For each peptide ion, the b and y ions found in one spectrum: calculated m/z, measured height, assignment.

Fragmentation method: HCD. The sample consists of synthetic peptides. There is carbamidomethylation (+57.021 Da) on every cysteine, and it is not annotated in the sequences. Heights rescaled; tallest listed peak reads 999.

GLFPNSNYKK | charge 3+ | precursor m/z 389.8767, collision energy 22
```
1) 147.1128 | 50 "y1"
2) 171.1128 | 140 "b2"
3) 275.2078 | 9 "y2"
4) 318.1812 | 26 "b3"
5) 320.1767 | 3 "y5^2"
6) 377.1981 | 33 "y6^2"
7) 425.7245 | 967 "y7^2"
8) 438.2711 | 8 "y3"
9) 499.2587 | 999 "y8^2"
10) 511.2587 | 3 "b9^2"
11) 552.3140 | 8 "y4"
12) 555.8007 | 1 "y9^2"
13) 639.3461 | 35 "y5"
14) 753.3890 | 86 "y6"
15) 850.4418 | 34 "y7"
```

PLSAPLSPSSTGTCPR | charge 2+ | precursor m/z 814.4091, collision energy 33
```
1) 175.1190 | 353 "y1"
2) 211.1441 | 540 "b2"
3) 272.1717 | 160 "y2"
4) 298.1761 | 477 "b3"
5) 369.2133 | 144 "b4"
6) 630.3061 | 221 "y12^2"
7) 665.8246 | 104 "y13^2"
8) 962.4360 | 492 "y9"
9) 1049.4680 | 366 "y10"
10) 1162.5521 | 114 "y11"
11) 1259.6049 | 999 "y12"
12) 1330.6420 | 111 "y13"
13) 1356.6464 | 112 "b14"
14) 1417.6740 | 277 "y14"
```

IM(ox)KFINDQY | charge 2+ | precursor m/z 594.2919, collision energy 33
```
1) 182.0812 | 999 "y1"
2) 261.1267 | 996 "b2"
3) 310.1397 | 223 "y2"
4) 382.2122 | 95 "b6^2"
5) 425.1667 | 53 "y3"
6) 439.7257 | 541 "b7^2"
7) 503.7549 | 52 "b8^2"
8) 536.2901 | 886 "b4"
9) 539.2096 | 74 "y4"
10) 649.3742 | 505 "b5"
11) 652.2937 | 46 "y5"
12) 763.4171 | 246 "b6"
13) 799.3621 | 33 "y6"
14) 878.4440 | 297 "b7"
15) 927.4570 | 367 "y7"
16) 1006.5026 | 39 "b8"
17) 1074.4924 | 165 "y8"
```

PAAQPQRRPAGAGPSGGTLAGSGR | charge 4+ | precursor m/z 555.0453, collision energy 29
```
1) 169.0972 | 17 "b2"
2) 175.1190 | 13 "y1"
3) 224.1192 | 33 "y5^2"
4) 232.1404 | 17 "y2"
5) 240.1343 | 4 "b3"
6) 280.6612 | 76 "y6^2"
7) 319.1725 | 56 "y3"
8) 331.1850 | 16 "y7^2"
9) 368.1928 | 4 "b4"
10) 376.1939 | 705 "y4"
11) 420.2303 | 11 "b13^3"
12) 447.2310 | 999 "y5"
13) 452.5812 | 3 "b14^3"
14) 453.2568 | 4 "b8^2"
15) 480.2489 | 6 "y11^2"
16) 481.5919 | 48 "b15^3"
17) 500.5991 | 36 "b16^3"
18) 519.6062 | 114 "b17^3"
19) 542.2924 | 6 "y18^3"
20) 553.2888 | 182 "b18^3"
21) 560.3151 | 232 "y6"
22) 584.9786 | 66 "y19^3"
23) 590.9835 | 33 "b19^3"
24) 601.3311 | 9 "b12^2"
25) 614.6625 | 17 "b20^3"
26) 629.8418 | 144 "b13^2"
27) 633.6696 | 5 "b21^3"
28) 661.3628 | 33 "y7"
29) 683.6948 | 49 "y22^3"
30) 707.3738 | 69 "y23^3"
31) 718.3842 | 15 "y8"
32) 721.8842 | 95 "b15^2"
33) 750.3950 | 94 "b16^2"
34) 775.4057 | 20 "y9"
35) 778.9056 | 317 "b17^2"
36) 829.4295 | 642 "b18^2"
37) 862.4377 | 20 "y10"
38) 885.9716 | 114 "b19^2"
```

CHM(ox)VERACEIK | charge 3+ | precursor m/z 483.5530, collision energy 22
```
1) 147.1128 | 134 "y1"
2) 260.1969 | 466 "y2"
3) 298.0968 | 101 "b2"
4) 388.7078 | 34 "y6^2"
5) 445.1322 | 24 "b3"
6) 502.7633 | 54 "y8^2"
7) 576.2810 | 283 "y9^2"
8) 595.2310 | 999 "b9^2"
9) 644.8105 | 74 "y10^2"
10) 651.7730 | 209 "b10^2"
11) 673.2432 | 18 "b5"
```